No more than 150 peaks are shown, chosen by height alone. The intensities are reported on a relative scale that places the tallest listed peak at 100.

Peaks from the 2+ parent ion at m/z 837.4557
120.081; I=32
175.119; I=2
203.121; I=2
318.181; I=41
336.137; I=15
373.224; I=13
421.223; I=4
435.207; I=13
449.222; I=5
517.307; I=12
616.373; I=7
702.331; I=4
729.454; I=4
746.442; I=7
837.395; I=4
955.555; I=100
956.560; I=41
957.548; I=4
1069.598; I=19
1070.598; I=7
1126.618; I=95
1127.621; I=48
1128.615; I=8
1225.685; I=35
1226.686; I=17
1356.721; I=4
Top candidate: IGFMVGNPELVSALAR
Confidence: 0.99
Mods: none; Calculated monoisotopic mass: 1672.8971 Da; Intensity explained: 94%; Bond coverage: 9 of 15; Source protein: Aminotransferase (alaC, Q88PN2); Neutral mass: 1672.897 Da; Residues the ladder does not order: I1-F3, P8-E9, S12-A15
Matched peaks: 120.081 imm(F), 175.119 y(1), 318.181 b(3), 336.137 int GFM, 421.223 a(4), 435.207 int GFMV, 449.222 b(4), 517.307 y(5), 616.373 y(6), 702.331 b(7)-NH3, 729.454 y(7), 955.555 y(9), 956.560 y(9) M+1, 1069.598 y(10), 1070.598 y(10) M+1, 1126.618 y(11), 1127.621 y(11) M+1, 1128.615 y(11) M+2, 1225.685 y(12), 1226.686 y(12) M+1, 1356.721 y(13)

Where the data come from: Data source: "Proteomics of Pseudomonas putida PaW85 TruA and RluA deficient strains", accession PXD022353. The sample under study is from Pseudomonas putida KT2440. Sample conditions: strain: PaW85 (KT2440 isogenic); material: whole cells; genotype: rluA deletion; medium: M9 glucose + casamino acids; time: mid-log phase. The protease here was trypsin. Spectra from LTQ Orbitrap XL.